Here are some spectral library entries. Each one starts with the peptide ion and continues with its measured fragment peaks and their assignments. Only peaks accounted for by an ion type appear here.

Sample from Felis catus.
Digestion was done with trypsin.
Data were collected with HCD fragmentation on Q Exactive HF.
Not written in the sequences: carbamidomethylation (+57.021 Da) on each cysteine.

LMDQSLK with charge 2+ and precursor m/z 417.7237
- mass=60.0453 rel_int=31 assignment=imm(S)
- mass=84.0451 rel_int=28 assignment=imm(Q-NH3)
- mass=84.0816 rel_int=118 assignment=imm(K-NH3)
- mass=86.0971 rel_int=999 assignment=imm(L/I)
- mass=101.0714 rel_int=57 assignment=imm(Q)
- mass=101.1076 rel_int=12 assignment=imm(K)
- mass=104.0533 rel_int=61 assignment=imm(M)
- mass=129.1024 rel_int=418 assignment=y_1-H2O+
- mass=130.0868 rel_int=135 assignment=y_1-NH3+
- mass=147.1129 rel_int=482 assignment=y_1+
- mass=217.1373 rel_int=89 assignment=a_2+
- mass=242.1859 rel_int=48 assignment=y_2-H2O+
- mass=260.1970 rel_int=275 assignment=y_2+
- mass=313.1136 rel_int=35 assignment=internal DQS-H2O
- mass=331.1250 rel_int=25 assignment=internal DQS
- mass=347.2281 rel_int=33 assignment=y_3+
- mass=590.3157 rel_int=57 assignment=y_5+
- mass=721.3513 rel_int=26 assignment=y_6+
Reliability: fairly high

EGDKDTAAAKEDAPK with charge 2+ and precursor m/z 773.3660
- mass=129.1025 rel_int=999 assignment=y_1-H2O+
- mass=130.0864 rel_int=81 assignment=y_1-NH3+
- mass=147.1128 rel_int=223 assignment=y_1+
- mass=159.0774 rel_int=36 assignment=a_2+
- mass=187.0714 rel_int=120 assignment=b_2+
- mass=226.1183 rel_int=134 assignment=internal TAA-H2O
- mass=226.1546 rel_int=116 assignment=y_2-H2O+
- mass=244.1298 rel_int=94 assignment=internal TAA
- mass=244.1657 rel_int=591 assignment=y_2+
- mass=315.2016 rel_int=216 assignment=y_3+
- mass=412.1806 rel_int=38 assignment=b_4-H2O+
- mass=413.1672 rel_int=29 assignment=b_4-NH3+
- mass=416.1772 rel_int=29 assignment=internal GDKD
- mass=430.2326 rel_int=37 assignment=y_4+
- mass=444.2097 rel_int=82 assignment=internal AKED
- mass=527.2089 rel_int=172 assignment=b_5-H2O+
- mass=545.2217 rel_int=38 assignment=b_5+
- mass=559.2693 rel_int=90 assignment=y_5+
- mass=622.8274 rel_int=99 assignment=y_12++
- mass=708.8472 rel_int=41 assignment=y_14++
- mass=717.3033 rel_int=34 assignment=b_7+
- mass=758.3942 rel_int=89 assignment=y_7+
- mass=764.3681 rel_int=224 assignment=precursor-H2O++
- mass=829.4469 rel_int=130 assignment=y_8+
- mass=900.4771 rel_int=119 assignment=y_9+
- mass=1001.5414 rel_int=125 assignment=y_10+
- mass=1116.5398 rel_int=150 assignment=y_11+
- mass=1284.5604 rel_int=42 assignment=b_13-H2O+
- mass=1302.5846 rel_int=30 assignment=b_13+
Reliability: high

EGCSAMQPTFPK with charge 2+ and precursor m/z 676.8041
- mass=101.0715 rel_int=96 assignment=imm(Q)
- mass=102.0551 rel_int=59 assignment=a_1+
- mass=104.0533 rel_int=111 assignment=imm(M)
- mass=120.0812 rel_int=110 assignment=imm(F)
- mass=129.1026 rel_int=177 assignment=y_1-H2O+
- mass=130.0863 rel_int=72 assignment=y_1-NH3+
- mass=133.0433 rel_int=720 assignment=imm(C(cam))
- mass=147.1130 rel_int=224 assignment=y_1+
- mass=159.0768 rel_int=88 assignment=a_2+
- mass=169.0611 rel_int=278 assignment=b_2-H2O+
- mass=181.0974 rel_int=144 assignment=internal PT-H2O
- mass=187.0722 rel_int=72 assignment=b_2+
- mass=199.1080 rel_int=86 assignment=internal PT
- mass=218.0593 rel_int=53 assignment=internal GC
- mass=220.0746 rel_int=75 assignment=internal CS-CO
- mass=226.1182 rel_int=45 assignment=internal QP
- mass=226.1550 rel_int=213 assignment=y_2-H2O+
- mass=244.1659 rel_int=999 assignment=y_2+
- mass=248.0699 rel_int=45 assignment=internal CS
- mass=260.1061 rel_int=184 assignment=internal MQ
- mass=319.1076 rel_int=108 assignment=a_3+
- mass=327.1667 rel_int=52 assignment=internal QPT
- mass=328.1656 rel_int=194 assignment=internal PTF-H2O
- mass=329.0918 rel_int=511 assignment=b_3-H2O+
- mass=331.1436 rel_int=52 assignment=internal AMQ
- mass=346.1767 rel_int=104 assignment=internal PTF
- mass=347.1022 rel_int=119 assignment=b_3+
- mass=391.2342 rel_int=262 assignment=y_3+
- mass=416.1234 rel_int=68 assignment=b_4-H2O+
- mass=487.1606 rel_int=144 assignment=b_5-H2O+
- mass=492.2806 rel_int=53 assignment=y_4+
- mass=571.3292 rel_int=55 assignment=y_5-H2O+
- mass=589.3353 rel_int=746 assignment=y_5+
- mass=699.3832 rel_int=86 assignment=y_6-H2O+
- mass=700.3694 rel_int=186 assignment=y_6-NH3+
- mass=717.3882 rel_int=50 assignment=y_6+
- mass=848.4343 rel_int=193 assignment=y_7+
- mass=919.4705 rel_int=166 assignment=y_8+
- mass=1006.5030 rel_int=176 assignment=y_9+
Reliability: high

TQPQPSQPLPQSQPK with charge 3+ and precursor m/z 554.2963
- mass=129.1026 rel_int=280 assignment=y_1-H2O+
- mass=130.0866 rel_int=213 assignment=y_1-NH3+
- mass=147.1131 rel_int=159 assignment=y_1+
- mass=202.1185 rel_int=83 assignment=a_2+
- mass=212.1036 rel_int=70 assignment=b_2-H2O+
- mass=226.1546 rel_int=61 assignment=y_2-H2O+
- mass=230.1142 rel_int=451 assignment=b_2+
- mass=244.1658 rel_int=270 assignment=y_2+
- mass=295.1407 rel_int=247 assignment=internal QPS-H2O
- mass=313.1512 rel_int=295 assignment=internal QPS
- mass=342.6880 rel_int=187 assignment=y_6++
- mass=355.2003 rel_int=62 assignment=y_3-NH3+
- mass=410.2046 rel_int=102 assignment=internal PQPS
- mass=441.2092 rel_int=274 assignment=internal QPSQ
- mass=455.2256 rel_int=190 assignment=b_4+
- mass=459.2570 rel_int=162 assignment=y_4+
- mass=538.2625 rel_int=215 assignment=internal PQPSQ
- mass=587.3210 rel_int=58 assignment=y_5+
- mass=684.3683 rel_int=999 assignment=y_6+
- mass=749.3590 rel_int=80 assignment=b_7-H2O+
- mass=767.3694 rel_int=129 assignment=b_7+
- mass=894.5069 rel_int=227 assignment=y_8+
Reliability: high

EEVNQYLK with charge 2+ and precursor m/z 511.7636
- mass=72.0816 rel_int=999 assignment=imm(V)
- mass=84.0451 rel_int=396 assignment=imm(E-H2O)
- mass=84.0815 rel_int=159 assignment=imm(K-NH3)
- mass=86.0971 rel_int=213 assignment=imm(L/I)
- mass=87.0557 rel_int=36 assignment=imm(N)
- mass=101.0716 rel_int=55 assignment=imm(Q)
- mass=102.0555 rel_int=239 assignment=a_1+
- mass=129.1025 rel_int=188 assignment=y_1-H2O+
- mass=130.0865 rel_int=251 assignment=y_1-NH3+
- mass=136.0758 rel_int=184 assignment=imm(Y)
- mass=147.1129 rel_int=435 assignment=y_1+
- mass=214.1187 rel_int=85 assignment=internal VN
- mass=231.0976 rel_int=224 assignment=a_2+
- mass=241.0818 rel_int=207 assignment=b_2-H2O+
- mass=243.1090 rel_int=256 assignment=internal NQ
- mass=259.0925 rel_int=112 assignment=b_2+
- mass=260.1968 rel_int=170 assignment=y_2+
- mass=264.1348 rel_int=29 assignment=internal QY-CO
- mass=292.1301 rel_int=33 assignment=internal QY
- mass=340.1505 rel_int=33 assignment=b_3-H2O+
- mass=342.1776 rel_int=108 assignment=internal VNQ
- mass=406.1722 rel_int=168 assignment=internal NQY
- mass=423.2599 rel_int=161 assignment=y_3+
- mass=454.1973 rel_int=28 assignment=b_4-H2O+
- mass=505.2418 rel_int=37 assignment=internal VNQY
- mass=533.3058 rel_int=33 assignment=y_4-H2O+
- mass=534.2935 rel_int=80 assignment=y_4-NH3+
- mass=551.3183 rel_int=68 assignment=y_4+
- mass=582.2511 rel_int=42 assignment=b_5-H2O+
- mass=648.3340 rel_int=75 assignment=y_5-NH3+
- mass=665.3624 rel_int=229 assignment=y_5+
- mass=764.4309 rel_int=111 assignment=y_6+
Reliability: high